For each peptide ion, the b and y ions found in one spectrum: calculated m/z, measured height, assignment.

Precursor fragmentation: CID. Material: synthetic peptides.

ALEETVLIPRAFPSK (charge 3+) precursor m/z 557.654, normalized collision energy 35
1340.757 = 1 "b12"
1193.689 = 1 "b11"
1127.693 = 1 "y10"
1028.625 = 1 "y9"
966.551 = 1 "b9"
915.541 = 1 "y8"
869.498 = 1 "b8"
802.457 = 1 "y7"
762.925 = 1 "b14 2+"
756.414 = 6 "b7"
743.917 = 100 "y13 2+"
719.409 = 1 "b13 2+"
705.404 = 1 "y6"
679.396 = 28 "y12 2+"
670.882 = 3 "b12 2+"
643.330 = 2 "b6"
614.874 = 17 "y11 2+"
597.348 = 1 "b11 2+"
564.350 = 3 "y10 2+"
549.303 = 1 "y5"
544.261 = 2 "b5"
514.816 = 18 "y9 2+"
458.274 = 28 "y8 2+"
443.214 = 2 "b4"
401.732 = 6 "y7 2+"
353.206 = 1 "y6 2+"
331.198 = 1 "y3"
314.171 = 2 "b3"
239.637 = 1 "y4 2+"
234.145 = 1 "y2"
185.128 = 7 "b2"
166.102 = 1 "y3 2+"

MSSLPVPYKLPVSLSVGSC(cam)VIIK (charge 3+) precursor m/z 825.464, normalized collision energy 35
1698.950 = 1 "b16"
1599.950 = 1 "y15"
1599.881 = 1 "b15"
1512.849 = 1 "b14"
1399.765 = 1 "b13"
1358.771 = 5 "y13"
1312.733 = 2 "b12"
1261.718 = 8 "y12"
1213.665 = 2 "b11"
1164.639 = 32 "b22 2+"
1162.650 = 9 "y11"
1128.655 = 18 "y21 2+"
1116.612 = 43 "b10"
1108.097 = 22 "b21 2+"
1075.618 = 11 "y10"
1051.555 = 22 "b20 2+"
1028.597 = 72 "y19 2+"
1003.528 = 8 "b9"
1002.021 = 11 "b19 2+"
962.534 = 32 "y9"
930.537 = 30 "y17 2+"
922.005 = 10 "b18 2+"
878.489 = 13 "b17 2+"
875.502 = 19 "y8"
875.433 = 19 "b8"
849.979 = 21 "b16 2+"
800.479 = 39 "y15 2+"
800.444 = 39 "b15 2+"
776.433 = 100 "y7"
756.928 = 17 "b14 2+"
736.431 = 49 "y14 2+"
719.412 = 38 "y6"
712.370 = 20 "b7"
700.386 = 17 "b13 2+"
656.870 = 8 "b12 2+"
632.380 = 13 "y5"
615.317 = 9 "b6"
607.336 = 6 "b11 2+"
538.313 = 13 "y10 2+"
516.249 = 5 "b5"
502.268 = 9 "b9 2+"
472.349 = 6 "y4"
438.255 = 3 "y8 2+"
419.196 = 9 "b4"
373.281 = 9 "y3"
360.210 = 1 "y6 2+"
306.112 = 1 "b3"
260.197 = 5 "y2"

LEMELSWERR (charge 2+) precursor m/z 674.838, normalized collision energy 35
1235.584 = 1 "y9"
1174.556 = 26 "b9"
1106.541 = 7 "y8"
1018.455 = 9 "b8"
975.501 = 4 "y7"
889.412 = 5 "b7"
846.458 = 7 "y6"
733.374 = 8 "y5"
703.333 = 3 "b6"
646.342 = 18 "y4"
618.296 = 24 "y9 2+"
553.774 = 100 "y8 2+"
503.217 = 14 "b4"
488.254 = 6 "y7 2+"
460.263 = 6 "y3"
423.733 = 35 "y6 2+"
374.174 = 10 "b3"
367.191 = 3 "y5 2+"
331.220 = 39 "y2"
243.134 = 14 "b2"